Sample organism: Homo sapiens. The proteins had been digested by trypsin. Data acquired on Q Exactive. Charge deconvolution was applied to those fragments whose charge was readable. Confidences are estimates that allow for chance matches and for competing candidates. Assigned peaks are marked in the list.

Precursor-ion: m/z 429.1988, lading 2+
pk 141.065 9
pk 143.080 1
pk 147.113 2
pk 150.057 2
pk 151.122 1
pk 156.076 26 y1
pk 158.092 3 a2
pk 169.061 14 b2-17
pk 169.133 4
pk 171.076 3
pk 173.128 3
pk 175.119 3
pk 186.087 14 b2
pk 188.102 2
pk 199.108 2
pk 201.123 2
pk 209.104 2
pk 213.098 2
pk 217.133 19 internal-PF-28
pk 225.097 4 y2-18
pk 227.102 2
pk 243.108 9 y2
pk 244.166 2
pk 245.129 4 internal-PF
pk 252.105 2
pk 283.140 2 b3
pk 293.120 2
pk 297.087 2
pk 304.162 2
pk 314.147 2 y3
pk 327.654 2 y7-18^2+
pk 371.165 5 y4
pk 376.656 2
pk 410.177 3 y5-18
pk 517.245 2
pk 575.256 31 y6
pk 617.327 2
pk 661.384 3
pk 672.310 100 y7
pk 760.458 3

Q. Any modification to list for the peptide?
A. Negative.

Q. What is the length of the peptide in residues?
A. Number of residues: 9.

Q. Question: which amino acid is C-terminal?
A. H, that is, histidine.

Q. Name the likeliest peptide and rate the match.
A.
* ANPFGGASH, probability 99%

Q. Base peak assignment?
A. The peak at m/z 672.310 belongs to y7, i.e. the last 7 residues (PFGGASH), charge 1+.

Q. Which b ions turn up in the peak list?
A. b2 and b3.